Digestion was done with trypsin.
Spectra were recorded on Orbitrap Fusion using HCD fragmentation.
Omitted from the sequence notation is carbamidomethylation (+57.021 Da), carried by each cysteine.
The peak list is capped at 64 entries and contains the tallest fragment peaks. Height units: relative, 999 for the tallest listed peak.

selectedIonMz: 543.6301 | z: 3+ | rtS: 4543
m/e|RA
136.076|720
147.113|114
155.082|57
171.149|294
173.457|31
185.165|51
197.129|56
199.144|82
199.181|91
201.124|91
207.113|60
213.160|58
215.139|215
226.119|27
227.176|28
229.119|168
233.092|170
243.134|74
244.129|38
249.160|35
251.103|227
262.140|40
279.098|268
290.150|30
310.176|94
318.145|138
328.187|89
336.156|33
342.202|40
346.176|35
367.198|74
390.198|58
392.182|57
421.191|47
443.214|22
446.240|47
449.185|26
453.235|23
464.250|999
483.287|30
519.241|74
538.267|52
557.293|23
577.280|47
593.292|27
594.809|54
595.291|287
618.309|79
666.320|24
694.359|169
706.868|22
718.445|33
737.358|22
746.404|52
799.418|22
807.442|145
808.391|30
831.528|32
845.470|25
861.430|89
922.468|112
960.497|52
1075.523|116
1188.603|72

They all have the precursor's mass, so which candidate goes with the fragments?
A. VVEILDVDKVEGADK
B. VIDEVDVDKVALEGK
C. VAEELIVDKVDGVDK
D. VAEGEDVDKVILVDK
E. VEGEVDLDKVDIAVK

Candidate A. Per candidate, the matched b and y ions number 14 for A, 3 for B, 2 for C, 2 for D and 2 for E.

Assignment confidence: 99%
Labelled peaks:
y1	147.113
y2	262.140
y4	390.198
y5	519.241
y6	618.309
y7	746.404
y8	861.430
y9	960.497
y10	1075.523
y10 2+	538.267
y11	1188.603
y11 2+	594.809
b2	199.144
b3	328.187
y2-H2O	244.129
y13-H2O 2+	706.868
b3-H2O	310.176
a2	171.149
internal VEI	342.202
internal LDVD	443.214